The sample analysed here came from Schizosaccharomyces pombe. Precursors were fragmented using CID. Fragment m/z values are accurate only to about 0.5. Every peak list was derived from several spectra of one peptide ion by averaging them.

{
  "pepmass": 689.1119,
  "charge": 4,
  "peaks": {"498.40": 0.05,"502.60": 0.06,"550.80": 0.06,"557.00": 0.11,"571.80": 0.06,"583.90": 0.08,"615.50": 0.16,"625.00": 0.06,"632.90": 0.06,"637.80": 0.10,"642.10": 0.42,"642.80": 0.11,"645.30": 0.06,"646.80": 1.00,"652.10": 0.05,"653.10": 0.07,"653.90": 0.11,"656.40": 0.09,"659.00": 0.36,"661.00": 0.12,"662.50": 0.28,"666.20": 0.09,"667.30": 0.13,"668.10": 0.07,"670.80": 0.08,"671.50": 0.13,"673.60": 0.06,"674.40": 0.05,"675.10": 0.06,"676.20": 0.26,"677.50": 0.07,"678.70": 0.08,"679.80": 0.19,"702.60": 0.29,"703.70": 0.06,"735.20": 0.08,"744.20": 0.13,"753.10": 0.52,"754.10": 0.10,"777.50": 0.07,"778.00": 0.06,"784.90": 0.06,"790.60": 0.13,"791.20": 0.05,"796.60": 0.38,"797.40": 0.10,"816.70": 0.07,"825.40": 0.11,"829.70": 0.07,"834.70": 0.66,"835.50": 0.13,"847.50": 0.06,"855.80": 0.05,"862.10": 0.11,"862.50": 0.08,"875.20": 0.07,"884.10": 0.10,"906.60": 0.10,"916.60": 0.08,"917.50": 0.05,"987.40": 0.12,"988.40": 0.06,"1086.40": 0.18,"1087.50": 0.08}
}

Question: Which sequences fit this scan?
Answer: LGPVGTFDEAVYTSSSSILHGHPLLR
Conf.: near certain, 99%
Other possibilities: none

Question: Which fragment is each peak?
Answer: 498.40: y4+, 615.50: y11++, 659.00: y12++, 676.20: b13++, 702.60: y13++, 753.10: y14++, 796.60: y22+++, 834.70: y15++, 862.10: y24+++, 884.10: y16++, 906.60: b18++, 916.60: b9+, 917.50: b9+ isotope, 987.40: b10+, 988.40: b10+ isotope, 1086.40: b11+, 1087.50: b11+ isotope

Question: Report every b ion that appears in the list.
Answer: b9, b10, b11, b13 and b18.

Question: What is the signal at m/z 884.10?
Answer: m/z 884.10 corresponds to y16++, i.e. the last 16 residues (VYTSSSSILHGHPLLR), charge 2+.

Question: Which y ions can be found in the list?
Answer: y4, y11, y12, y13, y14, y15, y16, y22 and y24.

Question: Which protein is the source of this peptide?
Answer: Phosphatidylserine decarboxylase proenzyme 1, mitochondrial (psd1, O14333), residues 365 to 390.